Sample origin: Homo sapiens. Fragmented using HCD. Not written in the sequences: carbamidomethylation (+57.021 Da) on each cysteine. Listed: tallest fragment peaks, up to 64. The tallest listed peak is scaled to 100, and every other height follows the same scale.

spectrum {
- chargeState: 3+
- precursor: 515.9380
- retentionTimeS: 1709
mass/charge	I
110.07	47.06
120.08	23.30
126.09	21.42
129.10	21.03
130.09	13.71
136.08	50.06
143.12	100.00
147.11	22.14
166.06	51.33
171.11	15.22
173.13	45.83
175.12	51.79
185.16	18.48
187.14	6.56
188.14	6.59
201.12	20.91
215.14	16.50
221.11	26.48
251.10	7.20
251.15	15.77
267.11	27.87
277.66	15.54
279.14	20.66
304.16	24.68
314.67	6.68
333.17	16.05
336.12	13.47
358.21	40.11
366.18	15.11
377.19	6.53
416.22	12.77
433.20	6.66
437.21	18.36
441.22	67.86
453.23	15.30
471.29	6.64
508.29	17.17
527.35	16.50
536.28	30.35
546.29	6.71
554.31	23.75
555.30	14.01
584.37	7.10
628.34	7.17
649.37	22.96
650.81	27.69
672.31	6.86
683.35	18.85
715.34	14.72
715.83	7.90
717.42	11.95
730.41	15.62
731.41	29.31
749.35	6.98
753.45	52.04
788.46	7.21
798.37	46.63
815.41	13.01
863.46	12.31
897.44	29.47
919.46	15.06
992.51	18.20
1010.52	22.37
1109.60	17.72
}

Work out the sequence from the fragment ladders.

Precursor (3+) at m/z 515.9380: neutral mass 1544.792 Da.

y series | from C-terminus | start H2O + H+ (19.018):
y1 175.12: +156.10 = R
y2 304.16: +129.04 = E
y3 441.22: +137.06 = H
y4 554.31: +113.09 = L/I
y5 683.35: +129.04 = E
y6 798.37: +115.02 = D
y7 897.44: +99.07 = V
y8 1010.52: +113.08 = L/I
y9 1109.60: +99.08 = V
Step from the last y ion to MH+: 436.20 = a gap (residues unknown)

The b series is read from the N-terminus and starts from a proton (1.007):
b(n) 437.21: +436.20 = a gap (residues unknown)
b(n) 536.28: +99.07 = V
b(n) 649.37: +113.09 = L/I
b(n) 863.46: +214.09 = a gap that may be D + V (this step gives no order)
b(n) 992.51: +129.05 = E

Sequence with mass gaps: <gap 436.20>VLVDELHER. Read L as L or I.

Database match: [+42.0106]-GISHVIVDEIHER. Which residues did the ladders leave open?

The gap of 436.20 is [+42.0106]-GISH, calculated 436.207.
Total: 1544.795 Da calculated, 1544.792 Da from the precursor.

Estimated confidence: secure, 99%
Peak identities:
  110.07 imm. H
  175.12 y1
  221.11 y3^2
  277.66 y4^2
  304.16 y2
  333.17 y5-H2O^2
  416.22 y10^3
  437.21 b4
  441.22 y3
  508.29 a5
  536.28 b5
  554.31 y4
  555.30 y9^2
  649.37 b6
  683.35 y5
  798.37 y6
  863.46 b8
  897.44 y7
  992.51 b9
  1010.52 y8
  1109.60 y9